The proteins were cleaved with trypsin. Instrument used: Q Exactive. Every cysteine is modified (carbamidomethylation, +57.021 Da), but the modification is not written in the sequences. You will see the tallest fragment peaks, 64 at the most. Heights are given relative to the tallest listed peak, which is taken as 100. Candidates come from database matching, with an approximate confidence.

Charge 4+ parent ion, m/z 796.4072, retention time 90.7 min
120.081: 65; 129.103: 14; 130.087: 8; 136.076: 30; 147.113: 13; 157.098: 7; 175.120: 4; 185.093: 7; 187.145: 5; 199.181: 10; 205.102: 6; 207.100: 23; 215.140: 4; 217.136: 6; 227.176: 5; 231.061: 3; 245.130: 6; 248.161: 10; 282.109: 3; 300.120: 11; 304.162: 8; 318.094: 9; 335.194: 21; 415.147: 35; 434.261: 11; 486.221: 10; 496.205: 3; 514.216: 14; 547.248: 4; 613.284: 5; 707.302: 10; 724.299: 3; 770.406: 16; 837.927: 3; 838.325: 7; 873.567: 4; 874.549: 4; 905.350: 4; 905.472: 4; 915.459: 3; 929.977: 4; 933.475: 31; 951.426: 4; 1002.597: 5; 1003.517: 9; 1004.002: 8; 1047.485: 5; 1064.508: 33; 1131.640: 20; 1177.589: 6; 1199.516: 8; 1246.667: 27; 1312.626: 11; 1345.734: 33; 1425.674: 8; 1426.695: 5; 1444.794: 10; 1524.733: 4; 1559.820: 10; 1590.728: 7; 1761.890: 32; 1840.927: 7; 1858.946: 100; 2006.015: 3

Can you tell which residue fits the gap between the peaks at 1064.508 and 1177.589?
Observed 113.081, residue mass 113.084, matched to leucine or isoleucine (L/I).

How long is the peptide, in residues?
It has 28 residues.

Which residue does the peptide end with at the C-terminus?
Lysine (K).

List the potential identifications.
LINKDDAYMIFPSDDVVDEEGRIIVSTK - 99%

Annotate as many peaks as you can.
m/z 147.113: y1
m/z 248.161: y2
m/z 335.194: y3
m/z 434.261: y4
m/z 1002.597: y9
m/z 1131.640: y10
m/z 1246.667: y11
m/z 1345.734: y12
m/z 1444.794: y13
m/z 1559.820: y14
m/z 837.927: y15^2
m/z 1761.890: y16
m/z 1858.946: y17
m/z 929.977: y17^2
m/z 2006.015: y18
m/z 1003.517: y18^2
m/z 227.176: b2
m/z 770.406: b7
m/z 933.475: b8
m/z 1064.508: b9
m/z 1177.589: b10
m/z 129.103: y1-H2O
m/z 130.087: y1-NH3
m/z 1840.927: y17-H2O
m/z 915.459: b8-H2O
m/z 1047.485: b9-NH3
m/z 199.181: a2
m/z 905.472: a8
m/z 157.098: internal PS-CO
m/z 185.093: internal PS
m/z 217.136: internal MI-CO
m/z 231.061: internal DD
m/z 245.130: internal MI
m/z 282.109: internal PSD-H2O
m/z 300.120: internal PSD
m/z 318.094: internal SDD
m/z 415.147: internal PSDD
m/z 514.216: internal PSDDV
m/z 613.284: internal PSDDVV
m/z 120.081: immonium F
m/z 136.076: immonium Y

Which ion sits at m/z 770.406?
The ion observed at m/z 770.406 is b7. It represents the first 7 residues (LINKDDA), charge 1+.

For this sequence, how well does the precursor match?
m/z calculated: 796.4036. Resulting error: +4.5 ppm.